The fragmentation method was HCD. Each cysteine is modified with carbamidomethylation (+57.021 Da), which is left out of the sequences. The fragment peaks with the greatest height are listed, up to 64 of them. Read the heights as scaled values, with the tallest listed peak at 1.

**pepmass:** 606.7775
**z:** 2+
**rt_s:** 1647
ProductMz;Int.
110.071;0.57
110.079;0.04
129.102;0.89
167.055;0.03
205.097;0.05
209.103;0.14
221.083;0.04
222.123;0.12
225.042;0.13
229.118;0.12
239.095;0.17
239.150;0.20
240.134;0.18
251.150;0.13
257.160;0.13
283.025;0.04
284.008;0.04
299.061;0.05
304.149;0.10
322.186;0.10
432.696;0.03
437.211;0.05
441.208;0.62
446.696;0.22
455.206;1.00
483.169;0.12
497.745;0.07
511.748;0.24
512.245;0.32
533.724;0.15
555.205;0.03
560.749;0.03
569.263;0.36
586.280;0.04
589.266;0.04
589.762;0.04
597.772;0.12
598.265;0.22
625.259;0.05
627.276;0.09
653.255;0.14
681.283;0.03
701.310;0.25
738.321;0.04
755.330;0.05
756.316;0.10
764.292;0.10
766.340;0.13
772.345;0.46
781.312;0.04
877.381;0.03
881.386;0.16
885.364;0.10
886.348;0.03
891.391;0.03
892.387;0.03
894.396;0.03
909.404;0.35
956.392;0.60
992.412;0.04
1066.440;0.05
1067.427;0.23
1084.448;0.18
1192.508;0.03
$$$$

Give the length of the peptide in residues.
The peptide has 11 residues.

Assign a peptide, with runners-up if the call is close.
1) KQAEEDAHLDG, 99%

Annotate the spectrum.
110.071	H immonium
209.103	internal-AH
229.118	internal-LD
239.150	b2-H2O
240.134	b2-NH3
251.150	internal-HL
257.160	b2
304.149	y3
322.186	internal-AHL
437.211	internal-DAHL
441.208	y4
446.696	b8-NH3++
455.206	b8++
511.748	b9++
512.245	y5
533.724	y10-H2O++
560.749	b10-NH3++
569.263	b10++
586.280	b5
597.772	prec-H2O++
598.265	prec-NH3++
627.276	y6
701.310	b6
756.316	y7
772.345	b7
885.364	y8
891.391	b8-H2O
892.387	b8-H2O iso1
909.404	b8
956.392	y9
1066.440	y10-H2O
1067.427	y10-NH3
1084.448	y10

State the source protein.
Enolase-phosphatase E1 (ENOPH1, Q9UHY7), residues 61 to 71.

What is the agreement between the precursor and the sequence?
The calculated m/z comes out at 606.7782, for an error of -1.2 ppm.

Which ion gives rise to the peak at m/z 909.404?
At m/z 909.404: b8, corresponding to the first 8 residues (KQAEEDAH), charge 1+.

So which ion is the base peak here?
Assignment for m/z 455.206: b8++, i.e. the first 8 residues (KQAEEDAH), charge 2+.